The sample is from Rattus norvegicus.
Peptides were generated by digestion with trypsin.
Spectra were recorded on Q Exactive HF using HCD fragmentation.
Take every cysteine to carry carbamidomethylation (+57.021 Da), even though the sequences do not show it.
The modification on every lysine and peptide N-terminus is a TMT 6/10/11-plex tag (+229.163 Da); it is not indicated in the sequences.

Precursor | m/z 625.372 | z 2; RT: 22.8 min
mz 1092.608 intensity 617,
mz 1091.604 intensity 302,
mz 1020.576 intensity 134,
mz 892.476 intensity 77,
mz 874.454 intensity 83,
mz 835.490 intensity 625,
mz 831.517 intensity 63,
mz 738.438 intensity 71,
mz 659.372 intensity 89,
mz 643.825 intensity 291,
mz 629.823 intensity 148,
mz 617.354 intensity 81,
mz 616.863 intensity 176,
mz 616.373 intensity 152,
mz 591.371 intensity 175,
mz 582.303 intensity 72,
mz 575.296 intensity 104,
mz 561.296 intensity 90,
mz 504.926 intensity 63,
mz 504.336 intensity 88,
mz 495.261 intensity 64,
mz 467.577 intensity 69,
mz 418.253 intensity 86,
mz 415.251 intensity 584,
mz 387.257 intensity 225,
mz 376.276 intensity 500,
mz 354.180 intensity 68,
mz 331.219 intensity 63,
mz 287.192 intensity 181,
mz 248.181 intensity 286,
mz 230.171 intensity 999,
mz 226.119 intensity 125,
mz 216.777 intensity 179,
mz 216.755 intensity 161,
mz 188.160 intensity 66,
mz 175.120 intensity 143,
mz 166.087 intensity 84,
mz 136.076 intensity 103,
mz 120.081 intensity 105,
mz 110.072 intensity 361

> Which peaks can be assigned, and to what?
376.276 y1 +K
504.336 y2 +Q
591.371 y3 +S
738.438 y4 +F
835.490 y5 +P
418.253 y5++
287.192 b1 +G
415.251 b2 +Q
659.372 b4 +PF
387.257 a2
616.863 precursor-NH3++
120.081 F immonium
230.171 intact tag

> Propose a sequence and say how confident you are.
GQPFSQK
Estimated confidence: almost certain, 99%

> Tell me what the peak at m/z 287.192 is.
That's b1 at m/z 287.192, in other words the first residue (G), charge 1+.

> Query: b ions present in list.
b1, b2 and b4.

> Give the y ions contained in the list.
y1, y2, y3, y4 and y5.

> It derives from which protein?
Regulatory factor X1 (Rfx1, D3ZQ82), residues 839 to 845.